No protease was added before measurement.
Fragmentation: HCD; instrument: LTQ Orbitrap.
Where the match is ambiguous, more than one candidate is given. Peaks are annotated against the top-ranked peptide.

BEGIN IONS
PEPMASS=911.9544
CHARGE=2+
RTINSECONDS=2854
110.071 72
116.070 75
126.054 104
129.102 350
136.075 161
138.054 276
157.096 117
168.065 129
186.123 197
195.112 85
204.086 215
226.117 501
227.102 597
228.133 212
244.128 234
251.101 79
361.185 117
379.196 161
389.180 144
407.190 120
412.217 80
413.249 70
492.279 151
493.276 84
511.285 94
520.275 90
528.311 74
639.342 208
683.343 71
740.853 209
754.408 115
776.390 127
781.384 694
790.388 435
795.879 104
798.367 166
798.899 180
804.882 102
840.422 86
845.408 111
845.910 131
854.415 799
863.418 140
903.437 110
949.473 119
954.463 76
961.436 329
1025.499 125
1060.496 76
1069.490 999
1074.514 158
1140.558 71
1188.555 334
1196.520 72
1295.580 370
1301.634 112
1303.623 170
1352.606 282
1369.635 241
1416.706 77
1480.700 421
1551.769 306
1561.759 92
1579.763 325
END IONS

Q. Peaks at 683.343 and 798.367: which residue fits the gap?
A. Gap 115.024: aspartate (D), residue mass 115.027.

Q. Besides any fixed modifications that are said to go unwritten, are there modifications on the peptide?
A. No modification to report.

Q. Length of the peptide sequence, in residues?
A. 16 amino acid residues.

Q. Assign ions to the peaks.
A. y1 (116.07); a2 (129.10); immonium Y (136.08); b2 (157.10); internal GK (186.12); b3-H2O (226.12); y2-NH3 (227.10); internal VQ (228.13); b3 (244.13); internal SY (251.10); a4 (379.20); b4-H2O (389.18); b4 (407.19); internal PEGK (412.22); internal GKVQ (413.25); a5 (492.28); y5-NH3 (511.29); b5 (520.28); y5 (528.31); y6-H2O (639.34); b6 (683.34); b13 2+ (740.85); y7 (754.41); b14-H2O 2+ (781.38); b14 2+ (790.39); b7 (798.37); b15-H2O 2+ (845.41); b15-NH3 2+ (845.91); b15 2+ (854.42); precursor-NH3 2+ (903.44); b8 (954.46); b9 (1069.49); y10 (1140.56); b11 (1295.58); y11 (1303.62); b12 (1352.61); y12 (1416.71); b13 (1480.70); a14 (1551.77); b14-H2O (1561.76); b14 (1579.76)

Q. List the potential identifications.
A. VGSYIYDRDPEGKVQP
Reliability: 99%

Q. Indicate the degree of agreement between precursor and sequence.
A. Calc. m/z 911.9521, error +2.5 ppm.

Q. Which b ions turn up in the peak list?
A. b2, b3, b4, b5, b6, b7, b8, b9, b11, b12, b13, b14 and b15.

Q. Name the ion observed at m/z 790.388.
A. m/z: 790.388 | Ion: b14 2+ | Description: the first 14 residues (VGSYIYDRDPEGKV), charge 2+